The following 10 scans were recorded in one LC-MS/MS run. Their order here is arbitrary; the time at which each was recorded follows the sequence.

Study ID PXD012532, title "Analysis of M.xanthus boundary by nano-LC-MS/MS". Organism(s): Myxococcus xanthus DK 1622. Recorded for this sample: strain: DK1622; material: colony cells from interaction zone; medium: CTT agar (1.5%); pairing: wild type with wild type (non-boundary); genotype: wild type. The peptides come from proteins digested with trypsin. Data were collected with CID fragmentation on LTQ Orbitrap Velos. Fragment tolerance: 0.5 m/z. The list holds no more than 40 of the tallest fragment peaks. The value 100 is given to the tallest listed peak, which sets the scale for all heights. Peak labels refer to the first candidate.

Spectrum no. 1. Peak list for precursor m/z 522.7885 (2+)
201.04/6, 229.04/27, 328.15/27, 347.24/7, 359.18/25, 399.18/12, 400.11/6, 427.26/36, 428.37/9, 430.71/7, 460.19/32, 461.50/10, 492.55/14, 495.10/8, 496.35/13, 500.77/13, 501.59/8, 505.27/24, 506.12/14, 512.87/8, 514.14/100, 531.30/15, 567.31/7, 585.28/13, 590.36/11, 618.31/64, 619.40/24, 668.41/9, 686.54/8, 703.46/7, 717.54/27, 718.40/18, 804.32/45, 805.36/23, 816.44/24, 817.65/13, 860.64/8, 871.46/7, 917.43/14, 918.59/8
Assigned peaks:
y3 +PSR	359.18
y4 +T	460.19
y5 +A	531.30
y6 +S	618.31
y8 +VV	816.44
b2 +VE	229.04
b3 +V	328.15
b4 +V	427.26
b6 +SA	585.28
b7 +T	686.54
b5-H2O	496.35
b6-H2O	567.31
b7-H2O	668.41
a2	201.04
a4	399.18
b4 iso1	428.37
y6 iso1	619.40
Assignment: VEVVSATPSR (0.99)
RT (min): 39.7

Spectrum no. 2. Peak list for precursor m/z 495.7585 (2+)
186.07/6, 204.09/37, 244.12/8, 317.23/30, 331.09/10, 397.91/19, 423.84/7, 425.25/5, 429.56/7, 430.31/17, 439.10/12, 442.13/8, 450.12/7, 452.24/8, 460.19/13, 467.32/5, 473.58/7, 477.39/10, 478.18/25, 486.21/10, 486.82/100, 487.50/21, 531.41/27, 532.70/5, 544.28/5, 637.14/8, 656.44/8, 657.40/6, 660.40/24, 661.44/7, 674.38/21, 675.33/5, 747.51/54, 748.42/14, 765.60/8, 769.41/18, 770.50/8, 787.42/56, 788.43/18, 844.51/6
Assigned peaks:
y2 +GK	204.09
y3 +I	317.23
y4 +L	430.31
y5 +T	531.41
y6 +E	660.40
y7 +S	747.51
y8++ +E	439.10
y9++ +G	467.32
b3 +GGE	244.12
b4 +S	331.09
b5 +E	460.19
b7 +TL	674.38
b8 +I	787.42
b9 +G	844.51
y2-H2O	186.07
b5-H2O	442.13
b8-H2O	769.41
p-H2O++	486.82
y6 iso1	661.44
b7 iso1	675.33
y7 iso1	748.42
b8-H2O iso1	770.50
b8 iso1	788.43
Assignment: GGESETLIGK (0.99)
RT (min): 43.9

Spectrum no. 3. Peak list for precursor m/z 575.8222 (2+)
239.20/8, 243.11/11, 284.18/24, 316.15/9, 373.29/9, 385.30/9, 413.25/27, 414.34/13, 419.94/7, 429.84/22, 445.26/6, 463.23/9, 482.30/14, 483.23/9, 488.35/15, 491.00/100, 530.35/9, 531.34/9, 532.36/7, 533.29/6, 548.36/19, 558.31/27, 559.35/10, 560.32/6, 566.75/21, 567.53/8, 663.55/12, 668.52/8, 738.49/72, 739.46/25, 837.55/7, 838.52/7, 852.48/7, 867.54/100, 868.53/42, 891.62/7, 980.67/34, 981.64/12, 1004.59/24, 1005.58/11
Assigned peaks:
y3 +LLK	373.29
y4 +D	488.35
y6 +YS	738.49
y7 +E	867.54
y8 +I	980.67
y8++	491.00
b3 +GLI	284.18
b4 +E	413.25
b8	891.62
b9 +L	1004.59
b5-H2O	558.31
a4	385.30
a5	548.36
p-H2O++	566.75
b5-H2O iso1	559.35
y6 iso1	739.46
y7 iso1	868.53
y8 iso1	981.64
b9 iso1	1005.58
Assignment: GLIEYSDLLK (0.99)
RT (min): 82.3

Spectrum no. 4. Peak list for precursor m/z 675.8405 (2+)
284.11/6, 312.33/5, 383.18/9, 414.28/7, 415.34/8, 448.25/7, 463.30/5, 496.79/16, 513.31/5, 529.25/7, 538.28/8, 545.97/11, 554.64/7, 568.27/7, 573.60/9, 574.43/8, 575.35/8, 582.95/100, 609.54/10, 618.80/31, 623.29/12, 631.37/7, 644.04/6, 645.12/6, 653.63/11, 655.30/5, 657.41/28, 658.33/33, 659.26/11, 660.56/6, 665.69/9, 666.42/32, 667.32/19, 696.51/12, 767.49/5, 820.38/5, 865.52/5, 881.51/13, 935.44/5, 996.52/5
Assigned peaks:
y2 +HR	312.33
y3 +A	383.18
y5 +LL	609.54
y6 +S	696.51
y7 +A	767.49
y8 +N	881.51
y9 +D	996.52
y11++ +PA	582.95
y12++ +A	618.80
b3 +DAP	284.11
b7	655.30
p-H2O++	666.42
Assignment: DAPADNASLLAHR (0.99)
RT (min): 49.4

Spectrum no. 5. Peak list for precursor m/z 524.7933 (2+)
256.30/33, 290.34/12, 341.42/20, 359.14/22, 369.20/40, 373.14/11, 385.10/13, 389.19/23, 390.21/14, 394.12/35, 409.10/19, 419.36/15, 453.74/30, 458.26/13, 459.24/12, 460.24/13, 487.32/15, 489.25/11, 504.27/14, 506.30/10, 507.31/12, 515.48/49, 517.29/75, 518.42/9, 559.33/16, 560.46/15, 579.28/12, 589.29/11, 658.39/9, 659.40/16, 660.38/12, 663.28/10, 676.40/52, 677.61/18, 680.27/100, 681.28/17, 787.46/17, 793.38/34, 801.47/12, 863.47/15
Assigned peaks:
y3 +VDR	389.19
y4 +A	460.24
y5 +G	517.29
y6 +Y	680.27
y7 +L	793.38
y8++ +L	453.74
y9++ +A	489.25
b3 +AAL	256.30
b4 +L	369.20
b6 +YG	589.29
y6-NH3	663.28
a5	504.27
p-H2O++	515.48
y5 iso1	518.42
y6 iso1	681.28
Assignment: AALLYGAVDR (0.99)
RT (min): 60.5

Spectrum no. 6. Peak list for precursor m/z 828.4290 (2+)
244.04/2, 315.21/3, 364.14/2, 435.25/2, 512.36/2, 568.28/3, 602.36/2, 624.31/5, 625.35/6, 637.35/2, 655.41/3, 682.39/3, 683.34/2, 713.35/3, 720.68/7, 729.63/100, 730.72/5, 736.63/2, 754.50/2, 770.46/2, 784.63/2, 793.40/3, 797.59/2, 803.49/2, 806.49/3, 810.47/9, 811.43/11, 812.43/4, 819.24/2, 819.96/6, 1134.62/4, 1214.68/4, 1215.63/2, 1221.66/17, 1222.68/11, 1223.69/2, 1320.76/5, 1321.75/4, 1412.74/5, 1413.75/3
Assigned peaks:
y3 +APK	315.21
y6 +VQL	655.41
y7 +D	770.46
y10 +SNY	1134.62
y11 +S	1221.66
y12 +V	1320.76
y13++ +H	729.63
b4	435.25
b13	1412.74
y11-H2O++	602.36
y11 iso1	1222.68
y12 iso1	1321.75
b13 iso1	1413.75
Assignment: TPHVSSNYDVQLAPK (0.99)
RT (min): 53.8

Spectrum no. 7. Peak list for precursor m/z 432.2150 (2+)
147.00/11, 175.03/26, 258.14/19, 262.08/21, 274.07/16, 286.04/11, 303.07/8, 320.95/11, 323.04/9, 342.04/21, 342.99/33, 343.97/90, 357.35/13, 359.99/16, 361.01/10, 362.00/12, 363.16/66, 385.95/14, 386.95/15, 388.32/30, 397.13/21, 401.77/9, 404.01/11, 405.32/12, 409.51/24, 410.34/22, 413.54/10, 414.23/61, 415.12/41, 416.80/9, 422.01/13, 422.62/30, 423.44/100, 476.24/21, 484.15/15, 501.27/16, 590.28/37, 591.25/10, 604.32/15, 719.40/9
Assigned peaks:
y1 +R	175.03
y2 +S	262.08
y3 +T	363.16
y4 +L	476.24
y5 +N	590.28
y6 +E	719.40
b3 +SGE	274.07
b5 +NL	501.27
b5-NH3	484.15
p-H2O++	423.44
y5 iso1	591.25
Assignment: SGENLTSR (0.99)
RT (min): 31.8

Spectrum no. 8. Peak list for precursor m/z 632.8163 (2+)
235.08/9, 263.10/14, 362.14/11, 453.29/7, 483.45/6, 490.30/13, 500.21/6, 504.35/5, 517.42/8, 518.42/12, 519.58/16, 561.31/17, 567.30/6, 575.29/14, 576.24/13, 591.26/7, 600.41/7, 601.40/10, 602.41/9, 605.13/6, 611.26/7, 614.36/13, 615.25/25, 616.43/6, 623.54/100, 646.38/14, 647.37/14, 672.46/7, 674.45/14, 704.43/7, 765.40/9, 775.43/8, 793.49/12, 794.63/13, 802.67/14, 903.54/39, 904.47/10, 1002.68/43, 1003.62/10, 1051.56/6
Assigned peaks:
y4	490.30
y5 +A	561.31
y6 +L	674.45
y7 +Q	802.67
y8 +T	903.54
y9 +V	1002.68
y10++ +M	567.30
b2 +MM	263.10
b3 +V	362.14
b5 +TQ	591.26
b6 +L	704.43
b7 +A	775.43
a2	235.08
p-H2O++	623.54
Assignment: MMVTQLAEVDK (0.99)
RT (min): 65.8

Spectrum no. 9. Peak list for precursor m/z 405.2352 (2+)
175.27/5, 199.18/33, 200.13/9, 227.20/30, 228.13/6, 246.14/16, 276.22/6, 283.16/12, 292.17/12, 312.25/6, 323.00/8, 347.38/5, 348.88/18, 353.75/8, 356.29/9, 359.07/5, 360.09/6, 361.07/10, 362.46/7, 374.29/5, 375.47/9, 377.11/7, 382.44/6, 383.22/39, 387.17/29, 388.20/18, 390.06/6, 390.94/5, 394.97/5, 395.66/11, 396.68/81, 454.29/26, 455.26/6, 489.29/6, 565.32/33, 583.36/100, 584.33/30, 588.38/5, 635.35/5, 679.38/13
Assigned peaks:
y1 +R	175.27
y2 +H	312.25
y3 +A	383.22
y4 +A	454.29
y5 +E	583.36
y5++	292.17
y6++ +L	348.88
b2 +LL	227.20
b3 +E	356.29
b6 +AAH	635.35
y5-H2O++	283.16
y6-NH3	679.38
a2	199.18
p-H2O++	396.68
y4 iso1	455.26
y5 iso1	584.33
Assignment: LLEAAHR (0.99)
RT (min): 35.3

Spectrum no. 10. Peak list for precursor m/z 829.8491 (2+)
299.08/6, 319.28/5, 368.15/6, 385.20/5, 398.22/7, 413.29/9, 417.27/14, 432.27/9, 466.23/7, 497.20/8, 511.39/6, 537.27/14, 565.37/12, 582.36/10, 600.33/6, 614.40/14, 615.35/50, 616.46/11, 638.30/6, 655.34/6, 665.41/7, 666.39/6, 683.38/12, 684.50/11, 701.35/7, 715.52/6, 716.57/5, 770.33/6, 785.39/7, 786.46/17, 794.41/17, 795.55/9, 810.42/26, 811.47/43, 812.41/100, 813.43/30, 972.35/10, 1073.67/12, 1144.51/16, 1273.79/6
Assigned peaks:
y4	537.27
y6 +QF	812.41
y7 +C[+57.0215]	972.35
y8 +T	1073.67
y9 +A	1144.51
y6-H2O	794.41
b4-H2O	368.15
b5-H2O	497.20
y6-H2O iso1	795.55
y6 iso1	813.43
Assignment: EGQAEATC[+57.0215]QFC[+57.0215]TTR (0.99)
RT (min): 45.6